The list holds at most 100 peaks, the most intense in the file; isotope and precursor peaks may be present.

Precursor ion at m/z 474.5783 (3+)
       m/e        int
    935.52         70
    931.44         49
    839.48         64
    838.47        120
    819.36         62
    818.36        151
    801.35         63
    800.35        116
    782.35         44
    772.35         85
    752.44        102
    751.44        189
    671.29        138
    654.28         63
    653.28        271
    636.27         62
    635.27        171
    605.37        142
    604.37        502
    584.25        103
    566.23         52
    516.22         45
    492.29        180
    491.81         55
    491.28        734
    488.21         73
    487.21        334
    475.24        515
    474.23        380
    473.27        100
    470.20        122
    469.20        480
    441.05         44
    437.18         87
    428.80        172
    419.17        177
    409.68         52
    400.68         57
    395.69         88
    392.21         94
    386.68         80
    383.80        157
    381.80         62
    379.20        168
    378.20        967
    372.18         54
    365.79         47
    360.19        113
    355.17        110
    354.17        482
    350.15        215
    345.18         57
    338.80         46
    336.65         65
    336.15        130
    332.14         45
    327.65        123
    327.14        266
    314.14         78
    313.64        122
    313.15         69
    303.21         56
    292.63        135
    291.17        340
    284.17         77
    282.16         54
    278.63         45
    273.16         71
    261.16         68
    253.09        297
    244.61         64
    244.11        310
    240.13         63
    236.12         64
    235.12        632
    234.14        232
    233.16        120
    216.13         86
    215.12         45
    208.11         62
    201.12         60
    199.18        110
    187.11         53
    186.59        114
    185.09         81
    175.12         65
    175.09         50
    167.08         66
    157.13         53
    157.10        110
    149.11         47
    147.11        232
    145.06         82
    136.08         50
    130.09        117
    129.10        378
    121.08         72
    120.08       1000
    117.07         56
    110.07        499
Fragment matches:
110.07	imm. H
117.07	int SG-CO
120.08	imm. F
121.08	imm. F isotope
129.10	y1-H2O+
130.09	y1-NH3+
145.06	int SG
147.11	y1+
157.10	int PS-CO
167.08	int PS-H2O
185.09	int PS
186.59	b3++
201.12	int LS
216.13	y2-H2O+
233.16	int FL-CO
234.14	y2+
235.12	b2+
236.12	b2+ isotope
244.11	b4++
244.61	b4++ isotope
253.09	int HD
261.16	int FL
273.16	y3-H2O+
291.17	y3+
292.63	b5++
327.14	b6-H2O++
327.65	b6-H2O++ isotope
336.15	b6++
336.65	b6++ isotope
345.18	int LSGS
350.15	int PHD
354.17	b3-H2O+
355.17	b3-H2O+ isotope
360.19	y4-H2O+
372.18	b3+
378.20	y4+
379.20	y4+ isotope
400.68	b7-H2O++
409.68	b7++
437.18	int HDPS
469.20	b4-H2O+
470.20	b4-H2O+ isotope
487.21	b4+
488.21	b4+ isotope
491.28	y5+
492.29	y5+ isotope
584.25	b5+
604.37	y6+
605.37	y6+ isotope
653.28	b6-H2O+
654.28	b6-H2O+ isotope
671.29	b6+
751.44	y7+
752.44	y7+ isotope
800.35	b7-H2O+
801.35	b7-H2O+ isotope
818.36	b7+
819.36	b7+ isotope
838.47	y8+
839.48	y8+ isotope
931.44	b8+
935.52	y9+
Top hit: HPHDPSFLLSGSK
Chance of being right: 0.99
Modifications: none; Bonds covered: 11 of 12; Protein match: GATOR2 complex protein WDR24 (WDR24, Q96S15); Protein positions: 307-319; Neutral mass: 1420.713 Da; Order not shown by the fragments: H1-P2

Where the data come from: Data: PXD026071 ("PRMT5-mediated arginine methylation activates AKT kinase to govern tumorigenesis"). The sample was taken from Homo sapiens. Conditions of this sample: strain: HEK293T; material: cells; genotype: HA-AKT1 overexpression; time: 48 h post transfection; extract: HA immunoprecipitation, AKT1 gel band. Protein digestion was performed with trypsin. These are HCD spectra acquired on Orbitrap Fusion Lumos.